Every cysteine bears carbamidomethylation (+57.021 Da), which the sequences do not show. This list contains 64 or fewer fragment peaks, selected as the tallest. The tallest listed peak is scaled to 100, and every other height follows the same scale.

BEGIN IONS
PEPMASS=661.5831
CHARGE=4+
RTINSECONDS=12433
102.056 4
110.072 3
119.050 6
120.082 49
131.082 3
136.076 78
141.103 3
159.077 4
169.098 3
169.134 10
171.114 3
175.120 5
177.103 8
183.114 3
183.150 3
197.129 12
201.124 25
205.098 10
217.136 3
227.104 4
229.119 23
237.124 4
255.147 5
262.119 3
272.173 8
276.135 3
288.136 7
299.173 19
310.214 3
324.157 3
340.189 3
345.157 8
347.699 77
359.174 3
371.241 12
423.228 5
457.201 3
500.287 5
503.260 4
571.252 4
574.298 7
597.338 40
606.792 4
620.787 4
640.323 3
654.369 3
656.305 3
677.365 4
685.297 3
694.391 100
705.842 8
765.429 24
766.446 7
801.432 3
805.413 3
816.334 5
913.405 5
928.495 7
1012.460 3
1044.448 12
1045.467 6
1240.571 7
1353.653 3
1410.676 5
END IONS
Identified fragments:
* 175.120 = y1 +R
* 272.173 = y2 +P
* 371.241 = y3 +V
* 500.287 = y4 +E
* 597.338 = y5 +P
* 299.173 = y5++
* 694.391 = y6 +P
* 347.699 = y6++
* 765.429 = y7 +A
* 928.495 = y8 +Y
* 229.119 = b2 +VE
* 913.405 = b8
* 1044.448 = b9 +M
* 571.252 = b10++ +P
* 1240.571 = b11 +V
* 620.787 = b11++
* 1353.653 = b12 +L
* 1410.676 = b13 +G
* 705.842 = b13++
* 255.147 = y2-NH3
* 677.365 = y6-NH3
* 201.124 = a2
* 131.082 = int GT-CO
* 141.103 = int AP-CO
* 159.077 = int GT
* 169.098 = int AP
* 169.134 = int PV-CO
* 171.114 = int LG
* 177.103 = int GF-CO
* 197.129 = int PV
* 205.098 = int GF
* 227.104 = int PE
* 262.119 = int GFG
* 310.214 = int PVL
* 324.157 = int PPE
* 423.228 = int PPEV
* 102.056 = imm. E
* 110.072 = imm. H
* 120.082 = imm. F
* 136.076 = imm. Y
First choice: VELN[Deamidated]DGHFMPVLGFGTYAPPEVPR 99%
Chemical formula: C122H179N29O35S | Theoretical neutral mass: 2642.2839 Da | Error: +7.3 ppm | Bond coverage: 15 of 23 | Protein's organism: Homo sapiens | Order not fixed by the main ion series: V1-E2, L3-F8, F14-T16

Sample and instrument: In terms of species, the sample is from Homo sapiens. The peptides result from digestion with trypsin. Fragmentation was carried out by HCD.